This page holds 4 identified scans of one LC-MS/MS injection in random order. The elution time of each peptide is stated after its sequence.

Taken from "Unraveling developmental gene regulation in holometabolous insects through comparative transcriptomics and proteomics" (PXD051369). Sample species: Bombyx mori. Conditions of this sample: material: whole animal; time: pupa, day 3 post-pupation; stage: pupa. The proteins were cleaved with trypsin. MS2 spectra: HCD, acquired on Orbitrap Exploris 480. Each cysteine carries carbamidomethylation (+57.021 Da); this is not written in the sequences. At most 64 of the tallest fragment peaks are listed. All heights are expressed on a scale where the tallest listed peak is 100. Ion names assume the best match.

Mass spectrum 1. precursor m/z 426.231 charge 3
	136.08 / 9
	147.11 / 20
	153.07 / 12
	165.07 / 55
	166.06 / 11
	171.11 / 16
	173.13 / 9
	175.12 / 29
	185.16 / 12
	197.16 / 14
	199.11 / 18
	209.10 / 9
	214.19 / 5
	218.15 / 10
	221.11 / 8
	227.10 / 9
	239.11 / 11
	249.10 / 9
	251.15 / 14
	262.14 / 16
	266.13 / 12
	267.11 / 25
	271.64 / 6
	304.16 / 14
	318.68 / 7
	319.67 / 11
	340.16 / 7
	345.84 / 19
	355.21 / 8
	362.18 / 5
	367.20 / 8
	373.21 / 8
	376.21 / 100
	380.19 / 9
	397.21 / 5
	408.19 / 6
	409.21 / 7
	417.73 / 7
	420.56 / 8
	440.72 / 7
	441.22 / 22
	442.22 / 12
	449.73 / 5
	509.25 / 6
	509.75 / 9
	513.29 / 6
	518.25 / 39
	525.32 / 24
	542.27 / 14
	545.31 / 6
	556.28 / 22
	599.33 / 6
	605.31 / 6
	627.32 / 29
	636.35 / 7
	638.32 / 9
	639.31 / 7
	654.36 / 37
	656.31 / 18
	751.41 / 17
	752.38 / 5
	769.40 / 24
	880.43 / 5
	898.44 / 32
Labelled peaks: 175.12 = y1 | 304.16 = y2 | 441.22 = y3 | 221.11 = y3++ | 542.27 = y4 | 271.64 = y4++ | 656.31 = y5 | 769.40 = y6 | 898.44 = y7 | 449.73 = y7++ | 518.25 = y8++ | 345.84 = y8+++ | 880.43 = y7-H2O | 440.72 = y7-H2O++ | 509.25 = y8-H2O++ | 509.75 = y8-NH3++ | 214.19 = a2 | 420.56 = p-NH3+++ | 362.18 = internal-IHE-H2O | 380.19 = internal-IHE
Call: KIHELNTHER
Certainty: very high
Recorded at 18.5 min

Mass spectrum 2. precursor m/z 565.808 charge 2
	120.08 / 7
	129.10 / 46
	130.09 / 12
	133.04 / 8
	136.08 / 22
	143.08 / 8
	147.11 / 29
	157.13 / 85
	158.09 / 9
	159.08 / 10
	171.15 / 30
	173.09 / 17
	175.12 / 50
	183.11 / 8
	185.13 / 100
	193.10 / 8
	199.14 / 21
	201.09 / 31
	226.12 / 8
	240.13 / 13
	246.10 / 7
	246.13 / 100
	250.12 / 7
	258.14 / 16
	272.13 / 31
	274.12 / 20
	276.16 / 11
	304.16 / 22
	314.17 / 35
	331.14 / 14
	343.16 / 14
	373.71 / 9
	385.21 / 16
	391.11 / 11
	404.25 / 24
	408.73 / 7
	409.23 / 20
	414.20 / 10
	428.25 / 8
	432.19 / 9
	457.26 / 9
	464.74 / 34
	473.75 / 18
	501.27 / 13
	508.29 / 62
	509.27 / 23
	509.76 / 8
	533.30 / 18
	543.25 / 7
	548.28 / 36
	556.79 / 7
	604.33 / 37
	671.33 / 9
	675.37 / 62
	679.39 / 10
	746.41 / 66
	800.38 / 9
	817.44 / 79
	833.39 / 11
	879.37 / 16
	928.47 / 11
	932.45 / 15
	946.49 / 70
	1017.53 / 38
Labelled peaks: 147.11 = y1 | 276.16 = y2 | 404.25 = y3 | 533.30 = y4 | 604.33 = y5 | 675.37 = y6 | 746.41 = y7 | 373.71 = y7++ | 817.44 = y8 | 409.23 = y8++ | 946.49 = y9 | 473.75 = y9++ | 1017.53 = y10 | 509.27 = y10++ | 185.13 = b2 | 314.17 = b3 | 385.21 = b4 | 129.10 = y1-H2O | 130.09 = y1-NH3 | 258.14 = y2-H2O | 928.47 = y9-H2O | 464.74 = y9-H2O++ | 157.13 = a2 | 143.08 = internal-AA | 173.09 = internal-AE-CO | 201.09 = internal-AE | 272.13 = internal-AEA | 343.16 = internal-AEAA
Call: LAEAAAAEKEK
Certainty: very high
Recorded at 22.9 min

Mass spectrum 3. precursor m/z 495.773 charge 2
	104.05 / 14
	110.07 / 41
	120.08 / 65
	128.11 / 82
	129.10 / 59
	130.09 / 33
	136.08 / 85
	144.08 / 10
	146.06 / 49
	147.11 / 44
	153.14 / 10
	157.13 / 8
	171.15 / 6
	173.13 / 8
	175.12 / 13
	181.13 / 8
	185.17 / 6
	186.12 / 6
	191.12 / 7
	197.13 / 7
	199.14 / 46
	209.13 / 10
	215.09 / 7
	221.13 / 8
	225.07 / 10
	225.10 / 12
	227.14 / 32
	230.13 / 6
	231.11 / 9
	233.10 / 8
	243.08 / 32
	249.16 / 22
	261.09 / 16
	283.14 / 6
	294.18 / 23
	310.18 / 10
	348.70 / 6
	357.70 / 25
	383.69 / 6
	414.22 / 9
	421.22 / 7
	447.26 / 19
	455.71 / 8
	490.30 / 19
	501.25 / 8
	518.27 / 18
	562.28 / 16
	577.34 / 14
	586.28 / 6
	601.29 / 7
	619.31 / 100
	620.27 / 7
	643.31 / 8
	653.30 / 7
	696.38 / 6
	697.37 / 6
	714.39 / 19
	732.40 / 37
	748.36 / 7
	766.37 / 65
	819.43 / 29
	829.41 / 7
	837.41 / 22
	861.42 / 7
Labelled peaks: 147.11 = y1 | 294.18 = y2 | 490.30 = y4 | 577.34 = y5 | 714.39 = y6 | 357.70 = y6++ | 414.22 = b3 | 501.25 = b4 | 697.37 = b6 | 129.10 = y1-H2O | 130.09 = y1-NH3 | 696.38 = y6-H2O | 348.70 = y6-H2O++ | 249.16 = a2 | 421.22 = internal-HSPV | 110.07 = imm. H | 120.08 = imm. F | 136.08 = imm. Y
Call: YLHSPVFK
Certainty: very high
Recorded at 48.5 min

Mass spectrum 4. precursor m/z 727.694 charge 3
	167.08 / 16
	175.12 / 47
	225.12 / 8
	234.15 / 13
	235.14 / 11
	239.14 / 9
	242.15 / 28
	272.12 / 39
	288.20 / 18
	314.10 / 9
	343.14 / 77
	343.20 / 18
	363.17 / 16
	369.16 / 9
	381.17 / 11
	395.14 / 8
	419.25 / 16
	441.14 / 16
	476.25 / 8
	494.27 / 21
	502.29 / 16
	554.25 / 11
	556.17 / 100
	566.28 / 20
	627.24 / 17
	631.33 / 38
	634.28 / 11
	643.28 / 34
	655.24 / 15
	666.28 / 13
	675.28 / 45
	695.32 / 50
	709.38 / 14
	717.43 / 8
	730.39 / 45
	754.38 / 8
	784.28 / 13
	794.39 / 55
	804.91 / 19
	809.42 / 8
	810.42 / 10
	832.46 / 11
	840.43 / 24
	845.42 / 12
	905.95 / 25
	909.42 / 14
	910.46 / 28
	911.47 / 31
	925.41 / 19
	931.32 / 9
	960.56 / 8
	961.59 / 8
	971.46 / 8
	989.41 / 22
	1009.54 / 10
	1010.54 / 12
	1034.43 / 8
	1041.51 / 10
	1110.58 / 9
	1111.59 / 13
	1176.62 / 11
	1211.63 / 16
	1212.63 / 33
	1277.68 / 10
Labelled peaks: 175.12 = y1 | 288.20 = y2 | 717.43 = y7 | 832.46 = y8 | 1176.62 = y11 | 1277.68 = y12 | 754.38 = y14++ | 804.91 = y15++ | 840.43 = y16++ | 905.95 = y17++ | 1041.51 = y20++ | 272.12 = b3
Call: VGDVMATTETSEKDALTSGIR
Certainty: very high
Recorded at 71.5 min